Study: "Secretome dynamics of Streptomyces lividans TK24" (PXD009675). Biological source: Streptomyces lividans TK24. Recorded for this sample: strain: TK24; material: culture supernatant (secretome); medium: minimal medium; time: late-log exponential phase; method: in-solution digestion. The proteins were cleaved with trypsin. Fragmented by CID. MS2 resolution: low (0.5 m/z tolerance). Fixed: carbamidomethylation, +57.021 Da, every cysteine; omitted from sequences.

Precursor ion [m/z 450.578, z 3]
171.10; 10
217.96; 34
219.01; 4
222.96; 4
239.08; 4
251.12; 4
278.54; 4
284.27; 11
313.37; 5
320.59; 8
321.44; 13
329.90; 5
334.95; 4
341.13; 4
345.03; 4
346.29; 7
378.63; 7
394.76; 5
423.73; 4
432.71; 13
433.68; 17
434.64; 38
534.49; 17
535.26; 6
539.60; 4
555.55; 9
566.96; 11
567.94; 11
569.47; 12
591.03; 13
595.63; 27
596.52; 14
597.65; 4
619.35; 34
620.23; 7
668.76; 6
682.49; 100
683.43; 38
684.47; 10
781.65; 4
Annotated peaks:
mz,ion
171.10,b2
217.96,y2
334.95,b6²⁺
378.63,b7²⁺
566.96,b10²⁺
569.47,b5
595.63,y5
596.52,y5+i
682.49,y6
683.43,y6+i
781.65,y7
Proposed sequence: IGRNQVSYVDAK
Assignment confidence: near certain
Modifications: none
Chemical formula: C58H96N18O19
Monoisotopic mass: 1348.7099 Da
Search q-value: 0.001
Species: Streptomyces lividans
Measured neutral mass: 1348.712 Da